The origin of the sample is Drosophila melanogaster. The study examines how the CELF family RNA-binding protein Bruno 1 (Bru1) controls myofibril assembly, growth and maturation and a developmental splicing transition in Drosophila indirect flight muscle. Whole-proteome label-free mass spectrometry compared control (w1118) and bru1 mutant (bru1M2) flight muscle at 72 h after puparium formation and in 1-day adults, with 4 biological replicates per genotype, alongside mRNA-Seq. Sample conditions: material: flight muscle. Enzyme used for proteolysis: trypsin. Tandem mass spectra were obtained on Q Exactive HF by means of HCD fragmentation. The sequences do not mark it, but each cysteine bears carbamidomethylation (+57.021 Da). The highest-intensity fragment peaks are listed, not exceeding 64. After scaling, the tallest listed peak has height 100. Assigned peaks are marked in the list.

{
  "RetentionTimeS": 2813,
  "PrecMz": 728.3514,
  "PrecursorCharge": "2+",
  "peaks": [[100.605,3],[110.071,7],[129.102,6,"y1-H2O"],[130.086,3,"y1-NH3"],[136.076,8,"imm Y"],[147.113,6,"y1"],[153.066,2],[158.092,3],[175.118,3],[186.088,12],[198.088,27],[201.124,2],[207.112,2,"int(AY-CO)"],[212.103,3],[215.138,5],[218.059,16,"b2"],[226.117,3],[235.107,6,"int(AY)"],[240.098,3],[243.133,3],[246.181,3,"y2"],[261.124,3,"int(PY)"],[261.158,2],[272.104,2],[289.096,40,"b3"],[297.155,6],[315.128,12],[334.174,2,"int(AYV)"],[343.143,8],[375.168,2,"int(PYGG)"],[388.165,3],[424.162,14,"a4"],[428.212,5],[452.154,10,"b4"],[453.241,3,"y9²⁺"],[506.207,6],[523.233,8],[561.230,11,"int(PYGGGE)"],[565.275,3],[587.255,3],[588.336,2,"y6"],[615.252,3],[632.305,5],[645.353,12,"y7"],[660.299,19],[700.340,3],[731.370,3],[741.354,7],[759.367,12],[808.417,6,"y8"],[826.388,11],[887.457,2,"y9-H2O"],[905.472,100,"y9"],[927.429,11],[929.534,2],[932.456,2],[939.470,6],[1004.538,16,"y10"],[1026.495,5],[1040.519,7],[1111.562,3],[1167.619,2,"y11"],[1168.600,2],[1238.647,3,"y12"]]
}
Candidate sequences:
1) GCAYVPYGGGEVVK, confident
Elemental formula: C65H98N16O20S; Calculated monoisotopic mass: 1454.6864 Da; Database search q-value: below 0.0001; From protein: RE03883p (Dmel\CG13321, Q7JZZ3); Protein's organism: Drosophila melanogaster; Residues the ladder does not order: G1-C2, G9-V12
Likely interfering peptide: AGAGSATLSMAYAGAR [z=2] - 175.12 y1, 826.39 y8, 939.47 y9, 1040.52 y10, 1111.56 y11